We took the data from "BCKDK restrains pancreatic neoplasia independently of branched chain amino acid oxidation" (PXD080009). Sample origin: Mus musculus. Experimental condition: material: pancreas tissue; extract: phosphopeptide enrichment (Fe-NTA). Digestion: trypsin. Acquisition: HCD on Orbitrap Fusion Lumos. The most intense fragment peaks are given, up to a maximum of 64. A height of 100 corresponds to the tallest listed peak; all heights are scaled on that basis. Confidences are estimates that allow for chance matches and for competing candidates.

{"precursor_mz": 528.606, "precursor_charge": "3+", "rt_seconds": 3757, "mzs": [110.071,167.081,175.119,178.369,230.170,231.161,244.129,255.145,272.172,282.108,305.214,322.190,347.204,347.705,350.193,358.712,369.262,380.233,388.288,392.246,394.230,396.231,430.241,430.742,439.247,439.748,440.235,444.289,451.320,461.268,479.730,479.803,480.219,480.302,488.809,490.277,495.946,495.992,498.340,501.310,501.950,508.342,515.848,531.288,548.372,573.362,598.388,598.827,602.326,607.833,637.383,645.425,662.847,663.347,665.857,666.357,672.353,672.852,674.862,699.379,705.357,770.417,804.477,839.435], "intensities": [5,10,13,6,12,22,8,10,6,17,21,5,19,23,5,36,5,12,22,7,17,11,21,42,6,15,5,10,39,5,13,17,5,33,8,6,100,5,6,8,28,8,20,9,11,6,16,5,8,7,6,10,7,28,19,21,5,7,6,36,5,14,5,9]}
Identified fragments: 175.12 y1 +R; 272.17 y2 +P; 430.24 y4 +AS; 531.29 y5 +T; 602.33 y6 +A; 699.38 y7 +P; 350.19 y7^2; 770.42 y8 +A; 231.16 b1^2 +[+304.2071]-R; 255.15 y2-NH3; 839.44 y9-H3PO4; 358.71 b3-H3PO4^2; 394.23 b4-H3PO4^2; 607.83 b9-H3PO4^2; 495.95 p-H3PO4^3; 244.13 int. ATA; 305.21 tag ion
ID: [+304.2071]-RWS[+79.9663]APATASPR (confident)
Modified residues: a TMTpro tag on the N-terminus and phosphorylation on S3 | Matched intensity: 37% | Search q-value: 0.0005 | Protein: Transmembrane protein 238 (Tmem238, A9JSM3) | Location: 122-132